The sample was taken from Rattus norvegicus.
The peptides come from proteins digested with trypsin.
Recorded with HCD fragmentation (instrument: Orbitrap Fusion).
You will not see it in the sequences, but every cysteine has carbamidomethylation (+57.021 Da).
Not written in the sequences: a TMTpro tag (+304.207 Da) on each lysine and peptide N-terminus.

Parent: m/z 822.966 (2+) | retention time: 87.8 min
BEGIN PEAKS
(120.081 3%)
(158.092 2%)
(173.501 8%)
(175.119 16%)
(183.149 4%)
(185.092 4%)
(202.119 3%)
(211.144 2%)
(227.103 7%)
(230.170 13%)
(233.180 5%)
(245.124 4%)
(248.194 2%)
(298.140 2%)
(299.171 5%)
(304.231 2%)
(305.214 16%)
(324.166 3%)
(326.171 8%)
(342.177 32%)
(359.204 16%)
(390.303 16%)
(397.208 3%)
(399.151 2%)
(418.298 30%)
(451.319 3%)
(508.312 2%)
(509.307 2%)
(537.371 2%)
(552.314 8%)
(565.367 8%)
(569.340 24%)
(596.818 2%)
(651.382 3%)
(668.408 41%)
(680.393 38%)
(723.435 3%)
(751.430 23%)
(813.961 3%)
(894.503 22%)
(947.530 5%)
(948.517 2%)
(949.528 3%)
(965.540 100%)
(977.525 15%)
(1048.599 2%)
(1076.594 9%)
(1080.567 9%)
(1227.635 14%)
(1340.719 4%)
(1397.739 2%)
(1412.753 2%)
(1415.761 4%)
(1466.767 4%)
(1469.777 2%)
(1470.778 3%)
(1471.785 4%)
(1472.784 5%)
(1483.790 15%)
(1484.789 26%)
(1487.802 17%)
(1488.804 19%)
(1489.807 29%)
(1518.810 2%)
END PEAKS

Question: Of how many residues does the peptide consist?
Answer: It has 12 residues.

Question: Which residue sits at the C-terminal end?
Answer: Arginine (R)

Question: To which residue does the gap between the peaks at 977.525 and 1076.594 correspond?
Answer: They sit 99.069 apart, and that matches valine (V) (residue mass 99.068).

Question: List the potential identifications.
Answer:
- LFDAPEVPLPSR [0.99]

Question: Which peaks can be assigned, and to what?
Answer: 965.54: y9 | 668.41: y6 | 680.39: b3 | 342.18: y3-17 | 418.30: b1 | 569.34: y5 | 751.43: b4 | 894.50: y8 | 305.21: cleaved tag | 390.30: a1 | 175.12: y1 | 359.20: y3 | 977.53: b6 | 1227.64: y11 | 1076.59: b7 | 1080.57: y10 | 552.31: y5-17 | 565.37: b2 | 326.17: internal PEV | 227.10: internal PE | 947.53: y9-18 | 183.15: internal PL-28 | 245.12: y2-17 | 185.09: internal PS | 651.38: y6-17 | 813.96: precursor-18^2 | 397.21: internal APEV | 949.53: a6 | 723.44: a4 | 120.08: Imm-F | 298.14: internal APE | 537.37: a2 | 1048.60: a7 | 158.09: y1-17 | 948.52: y9-17 | 211.14: internal PL

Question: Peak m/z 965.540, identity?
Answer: That peak, m/z 965.540, is y9: the last 9 residues (APEVPLPSR), charge 1+.

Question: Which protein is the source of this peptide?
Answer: Serine/threonine-protein kinase mTOR (Mtor, P42346), residues 1121 to 1132.

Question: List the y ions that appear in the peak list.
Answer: y1, y3, y5, y6, y8, y9, y10 and y11.

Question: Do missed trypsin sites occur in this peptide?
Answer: Missed cleavages: none.